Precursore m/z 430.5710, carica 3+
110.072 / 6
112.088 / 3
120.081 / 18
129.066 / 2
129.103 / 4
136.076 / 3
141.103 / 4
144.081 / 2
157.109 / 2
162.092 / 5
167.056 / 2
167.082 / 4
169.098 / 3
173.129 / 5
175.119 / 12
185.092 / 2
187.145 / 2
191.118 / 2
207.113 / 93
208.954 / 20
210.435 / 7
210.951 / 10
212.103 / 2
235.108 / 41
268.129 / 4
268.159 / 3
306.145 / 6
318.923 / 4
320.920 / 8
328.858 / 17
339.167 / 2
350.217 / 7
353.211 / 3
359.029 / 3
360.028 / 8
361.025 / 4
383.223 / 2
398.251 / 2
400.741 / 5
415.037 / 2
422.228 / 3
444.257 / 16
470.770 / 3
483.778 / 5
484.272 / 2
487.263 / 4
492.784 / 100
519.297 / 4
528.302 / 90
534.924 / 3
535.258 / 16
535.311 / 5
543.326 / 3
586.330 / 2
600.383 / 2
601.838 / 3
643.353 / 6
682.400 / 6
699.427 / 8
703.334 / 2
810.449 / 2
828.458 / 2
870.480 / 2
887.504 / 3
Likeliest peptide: SFAPSTPLTGRR (99%)
Modifications: none; Calculated mass: 1288.6888 Da; Error: +1.8 ppm; Bond coverage: 7 of 11; Taxon: Homo sapiens; Order not fixed by the main ion series: P7-R11
Ions assigned:
* 112.088 = imm(R-NH3)
* 120.081 = imm(F)
* 141.103 = AP-CO internal
* 157.109 = y1-H2O
* 167.082 = PS-H2O internal
* 169.098 = AP internal
* 175.119 = y1
* 185.092 = PS internal
* 207.113 = a2
* 235.108 = b2
* 306.145 = b3
* 328.858 = y9+++
* 350.217 = y6++
* 400.741 = y7++
* 444.257 = y8++
* 483.778 = y9-H2O++
* 484.272 = y9-NH3++
* 492.784 = y9++
* 519.297 = y10-H2O++
* 528.302 = y10++
* 601.838 = y11++
* 682.400 = y6-NH3
* 699.427 = y6
* 870.480 = y8-NH3
* 887.504 = y8

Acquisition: The sample was sourced from Homo sapiens. Experimental condition: strain: U2OS; material: cells; method: Q Exactive HF; fraction: F6. Digestion of the proteins employed trypsin. The fragmentation method was HCD.